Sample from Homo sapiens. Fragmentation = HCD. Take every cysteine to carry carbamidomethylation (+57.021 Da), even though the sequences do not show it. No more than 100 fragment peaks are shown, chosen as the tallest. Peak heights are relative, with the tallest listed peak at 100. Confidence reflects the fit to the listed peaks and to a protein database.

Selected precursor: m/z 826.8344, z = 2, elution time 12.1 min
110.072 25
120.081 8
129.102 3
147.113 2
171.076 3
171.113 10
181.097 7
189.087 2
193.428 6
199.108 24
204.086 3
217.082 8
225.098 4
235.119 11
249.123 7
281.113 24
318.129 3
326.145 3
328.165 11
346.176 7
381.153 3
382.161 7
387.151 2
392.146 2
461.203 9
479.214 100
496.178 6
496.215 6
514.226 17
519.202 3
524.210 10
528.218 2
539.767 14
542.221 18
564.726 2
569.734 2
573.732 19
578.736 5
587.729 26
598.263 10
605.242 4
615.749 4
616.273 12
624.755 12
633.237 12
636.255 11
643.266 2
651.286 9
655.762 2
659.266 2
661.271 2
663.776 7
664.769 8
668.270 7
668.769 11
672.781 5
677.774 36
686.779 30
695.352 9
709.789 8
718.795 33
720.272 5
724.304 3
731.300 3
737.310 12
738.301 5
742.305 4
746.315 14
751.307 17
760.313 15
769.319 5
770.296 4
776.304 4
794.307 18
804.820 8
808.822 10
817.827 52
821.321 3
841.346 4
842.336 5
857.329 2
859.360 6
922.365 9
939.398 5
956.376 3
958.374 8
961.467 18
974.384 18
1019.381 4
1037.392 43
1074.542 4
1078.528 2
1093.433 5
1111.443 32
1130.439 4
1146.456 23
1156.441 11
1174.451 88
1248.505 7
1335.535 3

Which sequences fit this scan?
TDTSHHDQDHPTFN(deam)
Certainty: almost certain

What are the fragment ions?
immonium H at 110.072; immonium F at 120.081; internal PT-CO at 171.113; internal PT-H2O at 181.097; a2 at 189.087; internal PT at 199.108; b2 at 217.082; internal SH at 225.098; internal HP at 235.119; internal TF at 249.123; y2 at 281.113; b3 at 318.129; internal TSH at 326.145; internal PTF-H2O at 328.165; internal PTF at 346.176; internal HDQ at 381.153; y3 at 382.161; b4-H2O at 387.151; y4-H2O at 461.203; y4 at 479.214; internal HDQD at 496.178; a5 at 514.226; b9²⁺ at 519.202; b5-H2O at 524.210; b5 at 542.221; b10²⁺ at 587.729; y5-H2O at 598.263; y10-H2O²⁺ at 615.749; y5 at 616.273; y10²⁺ at 624.755; b11²⁺ at 636.255; y11-H2O²⁺ at 659.266; b6-H2O at 661.271; y11²⁺ at 668.270; y11²⁺ M+1 at 668.769; b12-H2O²⁺ at 677.774; b12²⁺ at 686.779; y12-H2O²⁺ at 709.789; y12²⁺ at 718.795; y6 at 731.300; b13-H2O²⁺ at 751.307; b13²⁺ at 760.313; y13²⁺ at 776.304; b7 at 794.307; p-H2O²⁺ at 817.827; y7-H2O at 841.346; y7-NH3 at 842.336; y7 at 859.360; b8 at 922.365; y8-H2O at 956.376; y8 at 974.384; b9-H2O at 1019.381; b9 at 1037.392; y9-H2O at 1093.433; y9 at 1111.443; a10 at 1146.456; b10-H2O at 1156.441; b10 at 1174.451; y10 at 1248.505; y11 at 1335.535

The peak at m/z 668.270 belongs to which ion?
The ion y11²⁺ accounts for m/z 668.270: the last 11 residues (SHHDQDHPTFN), charge 2+.

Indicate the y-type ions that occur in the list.
y2, y3, y4, y5, y6, y7, y8, y9, y10, y11, y12 and y13.

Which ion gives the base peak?
The m/z 479.214 peak is y4, meaning the last 4 residues (PTFN), charge 1+.

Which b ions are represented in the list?
b2, b3, b5, b7, b8, b9, b10, b11, b12 and b13.